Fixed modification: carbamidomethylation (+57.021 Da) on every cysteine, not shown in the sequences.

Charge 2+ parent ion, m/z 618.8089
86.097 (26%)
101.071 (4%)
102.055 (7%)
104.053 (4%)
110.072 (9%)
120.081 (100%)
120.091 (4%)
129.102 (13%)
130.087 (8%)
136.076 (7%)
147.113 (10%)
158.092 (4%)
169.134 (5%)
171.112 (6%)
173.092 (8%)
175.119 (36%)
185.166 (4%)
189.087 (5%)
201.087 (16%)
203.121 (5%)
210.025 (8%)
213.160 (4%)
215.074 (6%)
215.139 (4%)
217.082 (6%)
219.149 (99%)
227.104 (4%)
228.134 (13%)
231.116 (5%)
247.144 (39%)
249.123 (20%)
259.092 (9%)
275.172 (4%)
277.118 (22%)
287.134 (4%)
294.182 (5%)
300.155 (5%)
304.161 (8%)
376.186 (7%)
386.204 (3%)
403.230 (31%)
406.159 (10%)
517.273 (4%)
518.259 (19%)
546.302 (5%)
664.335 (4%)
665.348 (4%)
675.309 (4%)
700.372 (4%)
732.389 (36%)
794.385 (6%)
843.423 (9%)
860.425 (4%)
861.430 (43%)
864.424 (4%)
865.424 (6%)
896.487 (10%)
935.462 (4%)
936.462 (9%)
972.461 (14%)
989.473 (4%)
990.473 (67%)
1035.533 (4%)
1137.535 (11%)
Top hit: VFEELTDVER
ID confidence: 0.99
Calculated monoisotopic mass: 1235.6034 Da
Intensity explained: 73%
Backbone bonds with an ion: 8 of 9
Measured neutral mass: 1235.603 Da
Peak assignments: 175.12 = y1, 304.16 = y2, 403.23 = y3, 518.26 = y4, 732.39 = y6, 861.43 = y7, 990.47 = y8, 1137.54 = y9, 247.14 = b2, 376.19 = b3, 158.09 = y1-NH3, 287.13 = y2-NH3, 386.20 = y3-NH3, 843.42 = y7-H2O, 972.46 = y8-H2O, 219.15 = a2, 189.09 = internal TD-CO, 215.14 = internal LT, 217.08 = internal TD, 249.12 = internal FE-CO, 259.09 = internal EE, 277.12 = internal FE, 406.16 = internal FEE, 86.10 = Imm-L/I, 102.06 = Imm-E, 120.08 = Imm-F
Likely also present: AEVAAEFLNDR, 2+, precursor 617.81. Ions: 201.09 = b2, 300.16 = b3, 517.27 = y4, 864.42 = y7, 935.46 = y8

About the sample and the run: The study covers Bos taurus and Mus musculus. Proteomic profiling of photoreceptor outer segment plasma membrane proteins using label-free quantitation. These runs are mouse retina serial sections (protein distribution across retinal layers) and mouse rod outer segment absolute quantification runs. The sample: material: retina serial section; section number: 3. Protease: trypsin. MS2 spectra: HCD, acquired on Q Exactive HF.